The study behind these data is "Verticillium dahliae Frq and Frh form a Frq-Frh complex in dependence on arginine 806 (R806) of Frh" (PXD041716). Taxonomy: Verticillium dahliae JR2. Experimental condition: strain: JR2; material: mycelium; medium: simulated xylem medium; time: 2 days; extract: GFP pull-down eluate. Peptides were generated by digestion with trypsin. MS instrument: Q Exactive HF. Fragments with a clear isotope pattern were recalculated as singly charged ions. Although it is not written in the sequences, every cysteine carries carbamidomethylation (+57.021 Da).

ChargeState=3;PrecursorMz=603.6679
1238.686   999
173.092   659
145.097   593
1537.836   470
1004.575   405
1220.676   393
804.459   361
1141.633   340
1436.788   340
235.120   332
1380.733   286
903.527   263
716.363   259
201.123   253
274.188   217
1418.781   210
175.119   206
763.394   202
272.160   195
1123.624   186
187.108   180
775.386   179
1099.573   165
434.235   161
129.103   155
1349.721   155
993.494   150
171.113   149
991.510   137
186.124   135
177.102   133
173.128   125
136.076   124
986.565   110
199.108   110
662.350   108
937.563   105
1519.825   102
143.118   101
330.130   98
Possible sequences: {"TAVTPTPHTVLSGLGTTR": "99%"}
Modifications: none | Elemental formula: C78H133N23O26 | Monoisotopic mass: 1807.9792 Da | Cleavages seen: 10 of 17 | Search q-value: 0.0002 | Observed mass: 1807.982 Da | Order not shown by the fragments: T1-A2, P5-T6, L11-L14, G15-T17
Peak annotations:
1238.686   999 (y12)
173.092   659 (b2)
145.097   593 (a2)
1537.836   470 (y15)
1004.575   405 (y10)
1220.676   393 (y12-H2O)
804.459   361 (y8)
1141.633   340 (y11)
1436.788   340 (y14)
235.120   332 (internal PH)
1380.733   286 (none)
903.527   263 (y9)
716.363   259 (none)
201.123   253 (internal VT)
274.188   217 (none)
1418.781   210 (y14-H2O)
175.119   206 (y1)
763.394   202 (none)
272.160   195 (b3)
1123.624   186 (y11-H2O)
187.108   180 (none)
775.386   179 (none)
1099.573   165 (none)
434.235   161 (y4)
129.103   155 (none)
1349.721   155 (none)
993.494   150 (none)
171.113   149 (internal AV)
991.510   137 (none)
186.124   135 (none)
177.102   133 (none)
173.128   125 (internal VT-CO)
136.076   124 (none)
986.565   110 (y10-H2O)
199.108   110 (internal TP)
662.350   108 (none)
937.563   105 (none)
1519.825   102 (y15-H2O)
143.118   101 (internal AV-CO)
330.130   98 (none)